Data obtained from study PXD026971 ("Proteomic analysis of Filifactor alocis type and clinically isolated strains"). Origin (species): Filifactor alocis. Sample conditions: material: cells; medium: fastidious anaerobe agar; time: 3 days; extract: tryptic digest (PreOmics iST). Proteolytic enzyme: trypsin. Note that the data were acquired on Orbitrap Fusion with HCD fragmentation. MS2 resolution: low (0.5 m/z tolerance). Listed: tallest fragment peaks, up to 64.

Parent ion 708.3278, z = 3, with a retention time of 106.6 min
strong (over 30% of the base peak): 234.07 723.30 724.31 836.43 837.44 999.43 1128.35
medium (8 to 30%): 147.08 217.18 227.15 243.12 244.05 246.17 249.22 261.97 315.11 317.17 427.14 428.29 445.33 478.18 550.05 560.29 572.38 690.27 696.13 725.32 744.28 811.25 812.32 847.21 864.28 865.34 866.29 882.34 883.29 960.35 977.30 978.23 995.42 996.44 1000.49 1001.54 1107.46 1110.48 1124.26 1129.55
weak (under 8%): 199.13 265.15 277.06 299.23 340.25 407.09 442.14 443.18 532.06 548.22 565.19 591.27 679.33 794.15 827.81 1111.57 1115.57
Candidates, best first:
1) NFTDSMDALEYLYDQAVK (firm)
PTMs: none
Calculated monoisotopic mass: 2121.9565 Da
Precursor error: +2.4 ppm
Share of listed intensity explained: 70%
Cleavages seen: 15 of 17
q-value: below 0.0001
From protein: UspA domain-containing protein (HMPREF0389_00492, D6GSD4)
Location: 44-61
Order not fixed by the main ion series: N1-F2, T3-D4
Fragment annotation: 147.08 is y1, 234.07 is a2, 246.17 is y2, 261.97 is b2, 299.23 is y3-H2O, 317.17 is y3, 427.14 is y4-H2O, 445.33 is y4, 478.18 is b4, 548.22 is b5-NH3, 560.29 is y5, 565.19 is b5, 679.33 is b6-NH3, 696.13 is b6, 723.30 is y6, 724.31 is y6 iso1, 794.15 is b7-NH3, 811.25 is b7, 812.32 is b7 iso1, 836.43 is y7, 837.44 is y7 iso1, 864.28 is b8-H2O, 882.34 is b8, 883.29 is b8 iso1, 995.42 is b9, 999.43 is y8, 1000.49 is y8 iso1, 1110.48 is y9-H2O, 1111.57 is y9-H2O iso1, 1128.35 is y9, 1129.55 is y9 iso1